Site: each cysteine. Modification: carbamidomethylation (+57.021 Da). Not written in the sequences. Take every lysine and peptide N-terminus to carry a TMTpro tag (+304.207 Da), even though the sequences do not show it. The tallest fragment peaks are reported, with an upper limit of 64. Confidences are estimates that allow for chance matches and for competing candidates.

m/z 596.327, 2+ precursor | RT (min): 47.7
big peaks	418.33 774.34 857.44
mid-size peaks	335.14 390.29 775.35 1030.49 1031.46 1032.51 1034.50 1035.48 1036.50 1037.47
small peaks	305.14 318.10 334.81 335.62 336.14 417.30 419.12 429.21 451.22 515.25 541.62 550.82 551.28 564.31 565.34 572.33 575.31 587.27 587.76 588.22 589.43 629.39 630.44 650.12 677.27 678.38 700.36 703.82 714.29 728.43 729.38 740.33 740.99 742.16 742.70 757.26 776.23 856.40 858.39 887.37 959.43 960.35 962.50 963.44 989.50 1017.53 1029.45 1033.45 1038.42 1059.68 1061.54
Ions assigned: y2-NH3 at 318.10, y2 at 335.14, a1 at 390.29, b1 at 418.33, b3 at 572.33, precursor-H2O++ at 587.27, b4 at 629.39, b4 M+1 at 630.44, y6 at 677.27, b5 at 728.43, b5 M+1 at 729.38, y7-NH3 at 757.26, y7 at 774.34, y7 M+1 at 775.35, b6 at 857.44, b6 M+1 at 858.39, b7 at 1017.53
Rank 1: LPGGVECR
Reliability: 99%
Also possible: none in contention
Modifications: only the fixed ones
Molecular formula: C44[13C]7H87N13[15N]2O15S
Calculated monoisotopic mass: 1190.6402 Da
Explained intensity: 58%
Cleavages seen: 7 of 7
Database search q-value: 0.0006

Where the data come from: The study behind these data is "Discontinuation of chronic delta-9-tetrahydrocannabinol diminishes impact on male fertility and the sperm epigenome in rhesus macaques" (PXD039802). The sample derives from Macaca mulatta. Conditions of this sample: run type: fraction series; material: seminal fluid; mixed conditions: pre-THC, moderate THC, heavy THC and post-discontinuation samples plus pooled reference. The proteins underwent trypsin digestion. Acquisition instrument: Orbitrap Fusion. MS2 resolution: low (0.5 m/z tolerance).